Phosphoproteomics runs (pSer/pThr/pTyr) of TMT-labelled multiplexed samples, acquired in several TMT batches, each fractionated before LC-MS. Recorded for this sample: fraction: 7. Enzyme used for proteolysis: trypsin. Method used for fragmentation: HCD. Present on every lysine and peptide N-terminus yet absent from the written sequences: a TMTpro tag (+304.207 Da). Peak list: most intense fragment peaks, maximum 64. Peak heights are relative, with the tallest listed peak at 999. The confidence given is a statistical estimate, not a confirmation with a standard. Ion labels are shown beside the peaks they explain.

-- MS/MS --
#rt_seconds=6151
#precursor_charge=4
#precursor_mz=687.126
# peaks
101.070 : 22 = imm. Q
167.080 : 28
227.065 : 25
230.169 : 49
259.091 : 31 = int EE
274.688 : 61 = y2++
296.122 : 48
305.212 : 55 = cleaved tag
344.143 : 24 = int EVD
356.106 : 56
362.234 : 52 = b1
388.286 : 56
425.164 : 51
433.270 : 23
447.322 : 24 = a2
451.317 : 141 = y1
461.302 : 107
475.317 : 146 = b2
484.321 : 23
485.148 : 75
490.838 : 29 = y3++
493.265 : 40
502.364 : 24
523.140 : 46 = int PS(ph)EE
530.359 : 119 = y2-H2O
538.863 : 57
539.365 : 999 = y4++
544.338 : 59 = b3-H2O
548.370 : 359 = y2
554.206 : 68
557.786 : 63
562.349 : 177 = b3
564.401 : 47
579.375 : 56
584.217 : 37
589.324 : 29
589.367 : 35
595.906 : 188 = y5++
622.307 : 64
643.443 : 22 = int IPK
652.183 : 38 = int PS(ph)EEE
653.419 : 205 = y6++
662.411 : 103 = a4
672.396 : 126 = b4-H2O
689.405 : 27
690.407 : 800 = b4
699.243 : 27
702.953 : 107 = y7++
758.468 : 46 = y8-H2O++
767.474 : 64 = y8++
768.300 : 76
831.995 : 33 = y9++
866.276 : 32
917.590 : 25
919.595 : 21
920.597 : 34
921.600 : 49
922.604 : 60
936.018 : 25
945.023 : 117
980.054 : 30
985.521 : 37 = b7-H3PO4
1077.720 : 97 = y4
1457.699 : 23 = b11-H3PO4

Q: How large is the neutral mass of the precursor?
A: Computed: 2744.475 Da. Method: (m/z − 1.00728) × 4.

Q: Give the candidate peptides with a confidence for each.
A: GLSQPS(ph)EEEVDIPKPK
Certainty: 99%

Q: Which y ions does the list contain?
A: y1, y2, y3, y4, y5, y6, y7, y8 and y9.

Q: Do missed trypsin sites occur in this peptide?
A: No missed cleavages.

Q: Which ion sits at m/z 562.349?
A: The identity of the m/z 562.349 peak is b3: the first 3 residues (GLS), charge 1+.